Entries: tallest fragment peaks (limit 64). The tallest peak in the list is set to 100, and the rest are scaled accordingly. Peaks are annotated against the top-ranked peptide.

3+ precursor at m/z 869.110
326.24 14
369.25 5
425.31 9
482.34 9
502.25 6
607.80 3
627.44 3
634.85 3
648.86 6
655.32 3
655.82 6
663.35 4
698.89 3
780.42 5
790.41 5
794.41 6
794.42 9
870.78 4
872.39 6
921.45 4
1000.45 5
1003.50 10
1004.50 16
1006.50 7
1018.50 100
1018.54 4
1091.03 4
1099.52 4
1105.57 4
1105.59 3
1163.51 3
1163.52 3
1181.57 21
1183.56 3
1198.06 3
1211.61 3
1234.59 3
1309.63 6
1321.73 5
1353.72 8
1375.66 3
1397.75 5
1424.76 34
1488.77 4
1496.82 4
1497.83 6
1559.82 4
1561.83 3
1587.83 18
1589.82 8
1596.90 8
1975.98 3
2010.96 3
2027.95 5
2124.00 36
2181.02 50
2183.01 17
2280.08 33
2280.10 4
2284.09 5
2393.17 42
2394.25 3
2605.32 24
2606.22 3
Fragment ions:
mz,ion
790.41,y6
921.45,y7
1018.50,y8
1181.57,y9
1309.63,y11
655.32,y11++
2124.00,y18
2181.02,y19
2280.08,y20
2393.17,y21
326.24,b3
425.31,b4
482.34,b5
1353.72,b13
1424.76,b14
1587.83,b15
794.41,b15++
1234.59,y10-H2O
1559.82,a15
2605.32,parent
Peptide: VIIVGPNKQ(deam)SC(cam)VGAYPMEC(cam)LQIK, 0.45; VIIVGPN(deam)KQSC(cam)VGAYPMEC(cam)LQIK, 0.40; something unlisted, 0.15
The doubt is over which residue is modified.

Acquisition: Source species: Chryseobacterium nematophagum. The sample: material: culture supernatant (secreted proteins); genotype: wild type; time: overnight culture; extract: TCA precipitation. enzyme=trypsin. Spectra were acquired on timsTOF HT.